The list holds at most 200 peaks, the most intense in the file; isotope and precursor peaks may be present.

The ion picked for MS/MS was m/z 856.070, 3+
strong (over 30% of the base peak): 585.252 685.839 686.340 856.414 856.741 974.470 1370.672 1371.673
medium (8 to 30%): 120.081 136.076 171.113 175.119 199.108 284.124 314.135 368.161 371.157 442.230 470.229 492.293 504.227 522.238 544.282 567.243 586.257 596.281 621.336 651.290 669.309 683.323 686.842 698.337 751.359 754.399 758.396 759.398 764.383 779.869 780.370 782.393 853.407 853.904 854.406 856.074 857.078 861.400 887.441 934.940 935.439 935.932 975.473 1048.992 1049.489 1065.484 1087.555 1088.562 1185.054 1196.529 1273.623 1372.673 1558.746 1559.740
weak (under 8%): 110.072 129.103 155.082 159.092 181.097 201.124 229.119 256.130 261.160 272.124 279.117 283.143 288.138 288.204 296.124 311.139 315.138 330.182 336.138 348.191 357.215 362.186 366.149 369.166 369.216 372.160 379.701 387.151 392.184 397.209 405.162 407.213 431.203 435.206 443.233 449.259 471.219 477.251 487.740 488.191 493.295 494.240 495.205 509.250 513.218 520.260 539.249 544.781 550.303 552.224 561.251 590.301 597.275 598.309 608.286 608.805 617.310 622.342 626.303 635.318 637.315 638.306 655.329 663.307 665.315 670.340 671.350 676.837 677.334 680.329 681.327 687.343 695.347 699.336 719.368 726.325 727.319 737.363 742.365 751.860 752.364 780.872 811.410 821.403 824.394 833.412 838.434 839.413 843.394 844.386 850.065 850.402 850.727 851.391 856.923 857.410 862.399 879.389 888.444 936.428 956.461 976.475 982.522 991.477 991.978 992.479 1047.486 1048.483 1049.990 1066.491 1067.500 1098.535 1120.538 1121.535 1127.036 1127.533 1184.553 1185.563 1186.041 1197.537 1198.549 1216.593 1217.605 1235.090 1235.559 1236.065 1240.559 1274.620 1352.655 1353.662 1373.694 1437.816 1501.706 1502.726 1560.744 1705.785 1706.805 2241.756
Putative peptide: PTDGVDIYFGMPGEISEHEGFLR, secure
Modified residues: none | Molecular formula: C115H168N28O37S | Theoretical neutral mass: 2565.1846 Da | Cleavages seen: 20 of 22 | Source protein: Amyloid beta precursor like protein 1 (APLP1, P51693) | Protein positions: 290-312 | Protein's organism: Homo sapiens
Fragment ions:
- 110.072: immonium H
- 120.081: immonium F
- 136.076: immonium Y
- 155.082: internal-PG
- 171.113: a2
- 175.119: y1
- 181.097: b2-H2O
- 199.108: b2
- 201.124: internal-IS
- 229.119: internal-DI
- 261.160: internal-FL
- 272.124: internal-DGV
- 283.143: internal-YF-CO
- 284.124: internal-PGE
- 288.204: y2
- 296.124: b3-H2O
- 311.139: internal-YF
- 314.135: b3
- 315.138: b3+i
- 336.138: internal-FGM
- 368.161: internal-YFG
- 369.166: internal-YFG+i
- 371.157: b4
- 372.160: b4+i
- 379.701: y6²⁺
- 387.151: internal-DGVD
- 392.184: internal-DIY
- 397.209: internal-PGEI
- 442.230: a5
- 443.233: a5+i
- 470.229: b5
- 487.740: y8²⁺
- 492.293: y4
- 493.295: y4+i
- 539.249: internal-DIYF
- 544.282: y9²⁺
- 544.781: y9²⁺+i
- 567.243: b6-H2O
- 585.252: b6
- 586.257: b6+i
- 608.805: y10²⁺
- 621.336: y5
- 622.342: y5+i
- 637.315: y11²⁺
- 670.340: a7
- 676.837: y12-H2O²⁺
- 677.334: y12-H2O²⁺+i
- 680.329: b7-H2O
- 681.327: b7-H2O+i
- 685.839: y12²⁺
- 686.340: y12²⁺+i
- 686.842: y12²⁺+2i
- 687.343: y12²⁺+3i
- 698.337: b7
- 699.336: b7+i
- 751.359: y13²⁺
- 751.860: y13²⁺+i
- 752.364: y13²⁺+2i
- 758.396: y6
- 759.398: y6+i
- 779.869: y14²⁺
- 780.370: y14²⁺+i
- 780.872: y14²⁺+2i
- 843.394: b8-H2O
- 850.065: p-H2O³⁺
- 850.402: p-H2O³⁺+i
- 853.407: y15²⁺
- 853.904: y15²⁺+i
- 854.406: y15²⁺+2i
- 856.074: p³⁺
- 856.414: p³⁺+i
- 856.741: p³⁺+2i
- 857.078: p³⁺+3i
- 861.400: b8
- 862.399: b8+i
- 887.441: y7
- 888.444: y7+i
- 934.940: y16²⁺
- 935.439: y16²⁺+i
- 956.461: y8-H2O
- 974.470: y8
- 975.473: y8+i
- 976.475: y8+2i
- 991.477: y17²⁺
- 991.978: y17²⁺+i
- 992.479: y17²⁺+2i
- 1047.486: b10-H2O
- 1048.483: b10-H2O+i
- 1048.992: y18²⁺
- 1049.489: y18²⁺+i
- 1049.990: y18²⁺+2i
- 1065.484: b10
- 1066.491: b10+i
- 1067.500: b10+2i
- 1087.555: y9
- 1088.562: y9+i
- 1098.535: y19²⁺
- 1127.036: y20²⁺
- 1127.533: y20²⁺+i
- 1184.553: y21²⁺
- 1185.054: y21²⁺+i
- 1185.563: y21²⁺+2i
- 1196.529: b11
- 1197.537: b11+i
- 1198.549: b11+2i
- 1216.593: y10
- 1217.605: y10+i
- 1273.623: y11
- 1274.620: y11+i
- 1352.655: y12-H2O
- 1370.672: y12
- 1371.673: y12+i
- 1372.673: y12+2i
- 1501.706: y13
- 1558.746: y14
- 1559.740: y14+i
- 1560.744: y14+2i
- 1705.785: y15

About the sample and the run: Source species: Homo sapiens. Proteins were digested with trypsin. Fragmentation = HCD.